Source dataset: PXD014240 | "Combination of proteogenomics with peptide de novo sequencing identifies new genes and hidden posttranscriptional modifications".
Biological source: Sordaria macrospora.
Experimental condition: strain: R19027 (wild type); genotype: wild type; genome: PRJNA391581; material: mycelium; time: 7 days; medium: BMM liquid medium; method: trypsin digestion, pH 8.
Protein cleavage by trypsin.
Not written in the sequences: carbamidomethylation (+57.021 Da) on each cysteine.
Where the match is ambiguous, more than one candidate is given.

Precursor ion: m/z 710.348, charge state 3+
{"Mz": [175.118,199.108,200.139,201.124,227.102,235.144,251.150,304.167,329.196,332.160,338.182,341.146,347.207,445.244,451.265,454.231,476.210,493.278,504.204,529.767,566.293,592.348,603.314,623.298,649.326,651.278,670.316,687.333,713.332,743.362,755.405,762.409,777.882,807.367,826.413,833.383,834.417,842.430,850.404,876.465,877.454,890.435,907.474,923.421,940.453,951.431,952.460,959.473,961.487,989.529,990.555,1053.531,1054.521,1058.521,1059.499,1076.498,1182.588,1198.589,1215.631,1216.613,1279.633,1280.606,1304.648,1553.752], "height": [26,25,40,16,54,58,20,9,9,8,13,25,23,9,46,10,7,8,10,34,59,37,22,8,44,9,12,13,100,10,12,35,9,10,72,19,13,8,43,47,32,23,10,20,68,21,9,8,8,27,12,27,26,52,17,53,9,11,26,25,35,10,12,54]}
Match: AKFPENYPELNLM[+15.9949]DLYR (99%)
Calculated monoisotopic mass: 2128.0299 Da; Bond coverage: 12 of 16; Species: Sordaria macrospora; Neutral mass: 2128.022 Da; Order taken from the database: A1-K2, P4-Y7
Ions assigned:
175.12 y1
199.11 int. PE-CO
200.14 b2
227.10 int. PE
329.20 b3-H2O
338.18 y2
341.15 int. PEN
347.21 b3
451.27 y3
454.23 int. PELN
504.20 int. PENY
566.29 y4
649.33 y5-CH4SO
670.32 b6-NH3
713.33 y5
762.41 y6-CH4SO
826.41 y6
833.38 b7-NH3
850.40 b7
923.42 y7-NH3
940.45 y7
1053.53 y8
1076.50 b9
1182.59 y9
1215.63 y10-CH4SO
1279.63 y10
Probably mixed in: IHLEVYSTEPAFQFYTGK [z=3] - b2 251.15, b4 493.28, b5 592.35, b6 755.41, y7 890.44, y9 1058.52